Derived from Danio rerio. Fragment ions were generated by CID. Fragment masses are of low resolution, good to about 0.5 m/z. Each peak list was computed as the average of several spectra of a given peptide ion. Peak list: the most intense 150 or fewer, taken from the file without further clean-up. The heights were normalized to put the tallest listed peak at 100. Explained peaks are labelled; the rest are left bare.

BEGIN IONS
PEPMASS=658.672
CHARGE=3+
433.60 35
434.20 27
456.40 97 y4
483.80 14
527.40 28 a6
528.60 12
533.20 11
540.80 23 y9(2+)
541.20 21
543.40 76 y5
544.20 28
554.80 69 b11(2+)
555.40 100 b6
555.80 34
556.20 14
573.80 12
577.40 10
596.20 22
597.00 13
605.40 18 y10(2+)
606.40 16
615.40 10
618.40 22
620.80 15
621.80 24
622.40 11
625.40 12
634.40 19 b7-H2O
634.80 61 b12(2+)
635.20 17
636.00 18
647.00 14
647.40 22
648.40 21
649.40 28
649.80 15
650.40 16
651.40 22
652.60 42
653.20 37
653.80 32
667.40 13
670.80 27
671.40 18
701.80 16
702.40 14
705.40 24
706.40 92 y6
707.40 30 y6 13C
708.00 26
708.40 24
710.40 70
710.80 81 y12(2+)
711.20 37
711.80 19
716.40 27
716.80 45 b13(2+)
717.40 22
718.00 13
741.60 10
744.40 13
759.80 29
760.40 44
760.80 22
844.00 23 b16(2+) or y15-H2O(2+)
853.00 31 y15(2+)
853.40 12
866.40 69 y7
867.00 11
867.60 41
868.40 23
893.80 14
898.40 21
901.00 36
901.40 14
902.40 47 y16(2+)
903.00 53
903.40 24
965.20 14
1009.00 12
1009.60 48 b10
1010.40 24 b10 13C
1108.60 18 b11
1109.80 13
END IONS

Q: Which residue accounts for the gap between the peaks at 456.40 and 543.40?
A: Taking the difference yields 87.00, in agreement with serine (S), residue mass 87.03.

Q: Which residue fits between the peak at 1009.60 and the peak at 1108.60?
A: The match is valine (V): gap 99.00, residue mass 99.07.

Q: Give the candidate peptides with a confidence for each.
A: AVVGDLPIEDVC(+57.02)YSPALR
Confidence: 0.99